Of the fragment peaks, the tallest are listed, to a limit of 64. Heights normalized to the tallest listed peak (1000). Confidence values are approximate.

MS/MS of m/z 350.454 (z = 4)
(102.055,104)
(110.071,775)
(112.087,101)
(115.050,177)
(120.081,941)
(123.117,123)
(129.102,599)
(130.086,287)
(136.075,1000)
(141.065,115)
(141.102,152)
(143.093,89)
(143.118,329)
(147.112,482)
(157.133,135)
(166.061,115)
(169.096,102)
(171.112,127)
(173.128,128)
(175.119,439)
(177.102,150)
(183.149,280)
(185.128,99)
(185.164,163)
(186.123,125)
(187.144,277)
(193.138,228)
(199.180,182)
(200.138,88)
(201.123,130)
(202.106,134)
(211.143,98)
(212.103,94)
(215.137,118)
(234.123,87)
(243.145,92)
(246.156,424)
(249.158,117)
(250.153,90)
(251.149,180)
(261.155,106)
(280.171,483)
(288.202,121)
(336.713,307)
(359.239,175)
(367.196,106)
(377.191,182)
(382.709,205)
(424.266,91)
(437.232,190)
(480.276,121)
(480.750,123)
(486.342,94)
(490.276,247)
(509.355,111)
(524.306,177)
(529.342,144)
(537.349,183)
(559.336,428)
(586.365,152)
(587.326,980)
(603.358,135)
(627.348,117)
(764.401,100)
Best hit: TLHPNIHGGILAR
Probability correct: 99%
Mods: none | Chemical formula: C62H103N21O16 | Cleavages seen: 7 of 12 | Order taken from the database: T1-L2, P4-H7, G9-I10
Assignments: 110.071 [imm. H]; 112.087 [imm. R-NH3]; 175.119 [y1]; 187.144 [a2]; 215.137 [b2]; 246.156 [y2]; 359.239 [y3]; 524.306 [y10^2]; 529.342 [y5]; 586.365 [y6]

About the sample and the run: Sample from Arabidopsis thaliana. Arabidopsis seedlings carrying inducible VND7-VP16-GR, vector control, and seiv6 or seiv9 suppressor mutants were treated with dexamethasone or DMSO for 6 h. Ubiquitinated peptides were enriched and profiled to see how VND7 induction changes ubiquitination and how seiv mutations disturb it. Sample conditions: material: seedling; treatment: dexamethasone (DEX); dose: 10 uM; time: 6 h; medium: Murashige and Skoog medium; extract: ubiquitin remnant (K-ε-GG) peptide immunoprecipitation. The protease used was trypsin. The spectra come from Q Exactive Plus, and fragmentation was by HCD.